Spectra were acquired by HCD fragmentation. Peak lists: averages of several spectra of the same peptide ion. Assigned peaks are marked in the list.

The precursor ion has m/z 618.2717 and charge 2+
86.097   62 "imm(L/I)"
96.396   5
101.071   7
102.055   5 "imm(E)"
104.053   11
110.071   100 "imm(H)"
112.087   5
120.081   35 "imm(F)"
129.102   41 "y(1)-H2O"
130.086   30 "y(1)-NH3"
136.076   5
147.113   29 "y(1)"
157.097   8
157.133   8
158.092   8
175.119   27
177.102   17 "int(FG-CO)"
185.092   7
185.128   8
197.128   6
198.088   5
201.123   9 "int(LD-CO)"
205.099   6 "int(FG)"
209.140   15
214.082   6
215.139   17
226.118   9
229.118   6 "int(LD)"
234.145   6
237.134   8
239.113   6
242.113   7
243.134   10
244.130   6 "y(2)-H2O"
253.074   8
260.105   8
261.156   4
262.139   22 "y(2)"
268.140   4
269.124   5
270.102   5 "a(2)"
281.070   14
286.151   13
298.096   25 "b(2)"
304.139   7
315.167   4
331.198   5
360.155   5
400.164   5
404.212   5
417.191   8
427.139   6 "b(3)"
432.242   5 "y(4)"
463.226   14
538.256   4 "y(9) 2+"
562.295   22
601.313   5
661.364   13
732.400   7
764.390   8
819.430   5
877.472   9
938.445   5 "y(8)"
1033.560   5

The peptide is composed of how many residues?
Number of residues: 10.

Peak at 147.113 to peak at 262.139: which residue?
gap=115.026; residue=aspartate (D); residue mass=115.027

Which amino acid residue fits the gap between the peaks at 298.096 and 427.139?
Delta = 129.043; match: glutamate (E) (residue mass 129.043).

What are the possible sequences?
C(cam)HEETFGLDK, 99%

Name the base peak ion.
The peak at m/z 110.071 is assigned to imm(H), which represents the immonium ion of histidine.